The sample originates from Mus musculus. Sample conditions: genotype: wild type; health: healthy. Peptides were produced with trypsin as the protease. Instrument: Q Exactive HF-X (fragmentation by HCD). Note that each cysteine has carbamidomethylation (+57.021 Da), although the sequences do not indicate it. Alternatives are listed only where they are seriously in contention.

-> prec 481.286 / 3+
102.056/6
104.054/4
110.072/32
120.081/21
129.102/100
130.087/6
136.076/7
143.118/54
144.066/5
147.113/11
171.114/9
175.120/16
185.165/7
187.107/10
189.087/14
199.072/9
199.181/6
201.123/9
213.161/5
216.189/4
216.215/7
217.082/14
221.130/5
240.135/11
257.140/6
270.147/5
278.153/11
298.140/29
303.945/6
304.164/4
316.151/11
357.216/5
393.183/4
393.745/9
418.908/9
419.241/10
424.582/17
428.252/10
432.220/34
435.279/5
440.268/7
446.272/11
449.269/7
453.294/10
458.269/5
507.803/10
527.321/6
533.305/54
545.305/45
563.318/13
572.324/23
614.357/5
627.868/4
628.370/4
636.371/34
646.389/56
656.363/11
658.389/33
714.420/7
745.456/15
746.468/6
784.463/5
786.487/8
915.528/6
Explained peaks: a(2) (143.12), y(4) (545.31), y(10)++ (636.37), y(3) (432.22), y(5) (658.39), y(9)++ (572.32), y(10)+++ (424.58), y(1) (175.12), y(9)-H2O++ (563.32), b(6) (656.36), b(4) (428.25), y(8)++ (507.80), y(6)++ (393.75), b(2) (171.11), y(6) (786.49), b(8)-H2O++ (440.27), y(7) (915.53), b(5) (527.32), immonium E (102.06), b(7) (784.46), y(7)++ (458.27), int. KEV (357.22), y(2) (304.16), a(6) (628.37)
Best match: GLKEVEKLIQER (confidence 0.99)
PTMs: none
Calculated mass: 1440.8300 Da
Explained intensity: 40%
Protein match: Creatine kinase U-type, mitochondrial (Ckmt1, P30275)
Taxon: Mus musculus
Residues whose order the peaks leave open: G1-L2
Probable co-eluting peptide: DTVLSALSR [z=2] - b(2) (217.08), b(3) (316.15), y(4) (446.27), y(5) (533.31), y(6) (646.39), y(7) (745.46)